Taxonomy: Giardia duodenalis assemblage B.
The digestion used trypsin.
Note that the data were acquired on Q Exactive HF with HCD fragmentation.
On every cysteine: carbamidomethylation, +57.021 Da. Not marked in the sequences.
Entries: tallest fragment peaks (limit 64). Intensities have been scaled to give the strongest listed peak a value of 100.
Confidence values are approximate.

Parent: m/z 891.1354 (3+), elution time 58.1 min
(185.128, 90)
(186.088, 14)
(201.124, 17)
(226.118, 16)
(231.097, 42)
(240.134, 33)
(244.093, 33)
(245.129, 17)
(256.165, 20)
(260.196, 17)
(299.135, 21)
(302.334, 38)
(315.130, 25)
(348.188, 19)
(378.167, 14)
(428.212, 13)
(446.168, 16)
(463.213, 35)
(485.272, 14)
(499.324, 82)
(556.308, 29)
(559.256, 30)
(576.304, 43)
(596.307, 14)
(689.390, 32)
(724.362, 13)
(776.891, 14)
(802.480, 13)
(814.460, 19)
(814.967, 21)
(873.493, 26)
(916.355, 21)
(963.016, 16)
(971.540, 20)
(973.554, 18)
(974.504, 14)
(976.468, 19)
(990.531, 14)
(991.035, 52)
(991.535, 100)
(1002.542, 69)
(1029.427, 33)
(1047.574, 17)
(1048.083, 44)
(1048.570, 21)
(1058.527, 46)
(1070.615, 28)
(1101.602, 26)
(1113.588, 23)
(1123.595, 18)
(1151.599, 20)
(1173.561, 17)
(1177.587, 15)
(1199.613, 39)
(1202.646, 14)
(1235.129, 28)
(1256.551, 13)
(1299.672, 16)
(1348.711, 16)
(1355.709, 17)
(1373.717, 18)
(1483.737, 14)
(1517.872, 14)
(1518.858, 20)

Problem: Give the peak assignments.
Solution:
mz,ion
226.118,internal-GAP
244.093,internal-DGA
315.130,internal-EAN
348.188,y(3)
428.212,internal-LEAN
463.213,y(4)
485.272,b(5)
556.308,b(6)
576.304,y(5)
596.307,internal-PLEANA
689.390,y(6)
776.891,b(16)-H2O 2+
802.480,y(7)
873.493,y(8)
1002.542,y(9)
1048.570,b(21) 2+
1101.602,y(10)
1113.588,y(22)-H2O 2+
1151.599,b(12)
1202.646,y(11)
1299.672,y(12)-NH3
1355.709,b(14)
1373.717,y(13)

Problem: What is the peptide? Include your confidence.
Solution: AKLDGAPLEANAFGNTVEALLIDSNK (confidence 0.99)